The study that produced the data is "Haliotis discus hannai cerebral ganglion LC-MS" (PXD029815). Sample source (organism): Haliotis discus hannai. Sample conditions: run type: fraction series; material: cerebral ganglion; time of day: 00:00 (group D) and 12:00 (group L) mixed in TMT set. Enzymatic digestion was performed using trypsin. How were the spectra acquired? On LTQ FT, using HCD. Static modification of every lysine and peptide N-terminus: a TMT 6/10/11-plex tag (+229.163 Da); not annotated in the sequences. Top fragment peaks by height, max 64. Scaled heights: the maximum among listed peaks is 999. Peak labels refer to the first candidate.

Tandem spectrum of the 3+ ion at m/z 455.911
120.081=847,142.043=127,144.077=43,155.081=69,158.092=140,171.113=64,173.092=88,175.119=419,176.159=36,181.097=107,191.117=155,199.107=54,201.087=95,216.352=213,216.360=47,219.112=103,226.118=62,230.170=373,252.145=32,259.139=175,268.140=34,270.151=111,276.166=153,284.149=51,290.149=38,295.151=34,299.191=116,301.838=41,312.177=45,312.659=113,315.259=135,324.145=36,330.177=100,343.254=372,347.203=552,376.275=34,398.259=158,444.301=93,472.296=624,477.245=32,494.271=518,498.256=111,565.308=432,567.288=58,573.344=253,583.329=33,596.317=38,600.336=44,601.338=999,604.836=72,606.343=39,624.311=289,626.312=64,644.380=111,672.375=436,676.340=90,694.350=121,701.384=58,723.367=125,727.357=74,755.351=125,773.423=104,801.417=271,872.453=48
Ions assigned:
- 175.119: y_1
- 276.166: y_2
- 347.203: y_3
- 494.271: y_4
- 565.308: y_5
- 694.350: y_6
- 343.254: b_1
- 472.296: b_2
- 601.338: b_3
- 672.375: b_4
- 801.417: b_5
- 872.453: b_6
- 158.092: y_1-NH3
- 259.139: y_2-NH3
- 330.177: y_3-NH3
- 477.245: y_4-NH3
- 676.340: y_6-H2O
- 583.329: b_3-H2O
- 315.259: a_1
- 444.301: a_2
- 573.344: a_3
- 644.380: a_4
- 773.423: a_5
- 155.081: internal AT-H2O
- 173.092: internal AT
- 191.117: internal AF-CO
- 201.087: internal EA
- 219.112: internal AF
- 290.149: internal AFA
- 120.081: F immonium
- 230.170: tag ion
Peptide: LEEAEAFATR
Posterior probability: 0.99
Formula: C57[13C]4H97N14[15N]O20 | Matched intensity: 75% | Bonds covered: 9 of 9 | From protein: Paramyosin (A0A286QYA2) | Precursor neutral mass: 1364.711 Da